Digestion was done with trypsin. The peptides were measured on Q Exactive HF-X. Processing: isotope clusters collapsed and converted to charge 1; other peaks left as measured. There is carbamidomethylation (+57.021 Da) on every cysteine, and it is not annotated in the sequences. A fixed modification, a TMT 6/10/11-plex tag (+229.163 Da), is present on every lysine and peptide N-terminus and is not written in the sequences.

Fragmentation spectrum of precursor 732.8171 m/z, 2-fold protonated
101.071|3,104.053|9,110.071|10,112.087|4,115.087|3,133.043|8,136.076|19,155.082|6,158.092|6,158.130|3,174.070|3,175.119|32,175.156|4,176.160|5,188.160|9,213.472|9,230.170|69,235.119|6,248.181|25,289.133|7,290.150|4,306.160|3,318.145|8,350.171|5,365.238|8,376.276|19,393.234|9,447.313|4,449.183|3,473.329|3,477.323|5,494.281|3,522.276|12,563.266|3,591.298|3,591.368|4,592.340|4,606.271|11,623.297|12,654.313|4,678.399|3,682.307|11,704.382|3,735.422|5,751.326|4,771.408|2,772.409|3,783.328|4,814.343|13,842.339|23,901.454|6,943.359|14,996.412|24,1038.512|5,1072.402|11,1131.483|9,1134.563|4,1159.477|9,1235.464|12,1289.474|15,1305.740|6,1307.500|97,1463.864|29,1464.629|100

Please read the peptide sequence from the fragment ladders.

The 2+ precursor at m/z 732.8171 corresponds to a neutral mass of 1463.620 Da.

The y ions, taken from the C-terminus, build up from water plus a proton (19.018):
y1 175.119: +156.101 = R
y2 306.160: +131.041 = M
y ion 623.297: +317.137 = a gap that could be M + W
y ion 783.328: +160.031 = C(+57.02)
y ion 943.359: +160.031 = C(+57.02)
y ion 1072.402: +129.043 = E
The whole peptide (MH+) lies 392.22 above the last y ion, matching Y with the terminal +229.16

b series from the N-terminal end, starting value H+ (1.007):
b1 393.234: +392.227 = Y with the terminal +229.16
b2 522.276: +129.042 = E
b3 682.307: +160.031 = C(+57.02)
b4 842.339: +160.032 = C(+57.02)
b6 996.412: +154.073 = a gap that could be G + P
b7 1159.477: +163.065 = Y
From the final b ion to the full peptide (MH+, water subtracted): 287.14 = a gap that could be M + R, or T + W

These singly charged ions give only part of the sequence: YECC(154.073 Da)YMR.

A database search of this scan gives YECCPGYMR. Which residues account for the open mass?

Gap 154.073 -> PG (154.074)
Total: 1463.620 Da calculated, 1463.620 Da from the precursor.

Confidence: 99%
Peak labels:
175.119	y1
306.160	y2
623.297	y5
783.328	y6
943.359	y7
1072.402	y8
393.234	b1
522.276	b2
682.307	b3
842.339	b4
996.412	b6
1159.477	b7
158.092	y1-17
289.133	y2-17
606.271	y5-17
365.238	a1
494.281	a2
654.313	a3
814.343	a4
1131.483	a7
1464.629	p
318.145	int PGY
449.183	int PGYM
104.053	Imm-M
112.087	Imm-R-17
133.043	Imm-C(cam)
136.076	Imm-Y
230.170	tag ion